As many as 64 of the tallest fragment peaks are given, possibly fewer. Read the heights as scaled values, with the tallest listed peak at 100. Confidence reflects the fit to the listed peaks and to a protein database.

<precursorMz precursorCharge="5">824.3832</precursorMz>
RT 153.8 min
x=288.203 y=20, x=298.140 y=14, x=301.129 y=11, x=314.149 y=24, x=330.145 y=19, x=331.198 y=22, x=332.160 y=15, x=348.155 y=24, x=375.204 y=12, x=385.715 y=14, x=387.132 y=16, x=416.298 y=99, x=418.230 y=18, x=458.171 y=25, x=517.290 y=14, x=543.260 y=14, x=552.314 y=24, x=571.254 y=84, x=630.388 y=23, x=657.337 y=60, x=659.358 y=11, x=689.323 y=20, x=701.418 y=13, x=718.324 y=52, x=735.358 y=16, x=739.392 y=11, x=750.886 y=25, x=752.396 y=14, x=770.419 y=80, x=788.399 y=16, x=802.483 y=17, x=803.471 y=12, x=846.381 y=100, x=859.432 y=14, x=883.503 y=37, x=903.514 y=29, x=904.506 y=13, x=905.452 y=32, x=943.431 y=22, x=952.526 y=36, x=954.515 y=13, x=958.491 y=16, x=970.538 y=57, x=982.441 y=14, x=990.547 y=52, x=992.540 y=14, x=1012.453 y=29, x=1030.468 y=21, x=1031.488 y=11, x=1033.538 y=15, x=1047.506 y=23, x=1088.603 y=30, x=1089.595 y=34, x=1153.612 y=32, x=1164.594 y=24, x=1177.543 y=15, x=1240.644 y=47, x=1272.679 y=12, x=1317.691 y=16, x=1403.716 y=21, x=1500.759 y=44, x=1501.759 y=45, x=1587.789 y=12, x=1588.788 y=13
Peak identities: 416.298 (y3 +IRK) | 630.388 (y5 +VD) | 905.452 (y7 +C(cam)D) | 1033.538 (y8 +K) | 1164.594 (y9 +M) | 1047.506 (y17(2+)) | 387.132 (b3 +C(cam)PE) | 458.171 (b4 +A) | 571.254 (b5 +L) | 718.324 (b6 +F) | 846.381 (b7 +Q) | 943.431 (b8 +P) | 1030.468 (b9 +S) | 1177.543 (b10 +F) | 1012.453 (b9-18) | 543.260 (a5) | 298.140 (PEA internal) | 314.149 (PSF-18 internal) | 332.160 (PSF internal)
Potential peptides:
#1 C(cam)PEALFQPSFLGMESC(cam)GIHETTFNSIMKC(cam)DVDIRK [very likely]
Modified residues: carbamidomethylation on C1, carbamidomethylation on C16 and carbamidomethylation on C29
Mass error: -1.9 ppm
Cleavages seen: 14 of 34
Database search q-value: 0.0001
Residues the ladder does not order: C1-E3, L11-I18, H19-I26, C29-D30, V31-D32, I33-K35

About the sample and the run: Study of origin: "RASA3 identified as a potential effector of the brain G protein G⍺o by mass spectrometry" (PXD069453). The sample was obtained from Mus musculus. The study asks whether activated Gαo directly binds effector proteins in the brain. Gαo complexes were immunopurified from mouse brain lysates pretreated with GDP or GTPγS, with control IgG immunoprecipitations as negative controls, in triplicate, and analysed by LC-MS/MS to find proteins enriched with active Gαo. Digested with trypsin. Acquisition was done on Q Exactive Plus.